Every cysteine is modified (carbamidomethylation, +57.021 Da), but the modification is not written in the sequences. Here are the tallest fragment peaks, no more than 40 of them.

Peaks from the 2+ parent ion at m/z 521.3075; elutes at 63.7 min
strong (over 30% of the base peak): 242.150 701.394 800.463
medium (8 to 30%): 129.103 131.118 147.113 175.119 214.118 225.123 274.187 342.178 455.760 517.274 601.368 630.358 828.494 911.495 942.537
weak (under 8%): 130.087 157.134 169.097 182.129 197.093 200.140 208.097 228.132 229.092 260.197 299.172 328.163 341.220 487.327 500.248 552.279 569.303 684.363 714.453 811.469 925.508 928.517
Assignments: {"y1": 175.119, "QV-CO internal": 200.140, "b2-NH3": 225.123, "QV internal": 228.132, "b2": 242.150, "y2": 274.187, "QVA internal": 299.172, "b3": 341.220, "y8-H2O 2+": 455.760, "y4-NH3": 500.248, "y4": 517.274, "y5": 630.358, "y6-NH3": 684.363, "y6": 701.394, "y7": 800.463, "y8-NH3": 911.495, "y8": 928.517}
Top candidate: LQVAINEVR - 99%
Calculated monoisotopic mass: 1040.5978 Da
Error: +2.5 ppm
Intensity explained: 66%
Neutral mass: 1040.600 Da
Order not fixed by the main ion series: N6-E7

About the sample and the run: Material from Helicobacter cinaedi CCUG 18818 = ATCC BAA-847 was analysed. Sample conditions: strain: ATCC BAA-847. Protein digestion was performed with trypsin. Instrument for these spectra: Q Exactive HF.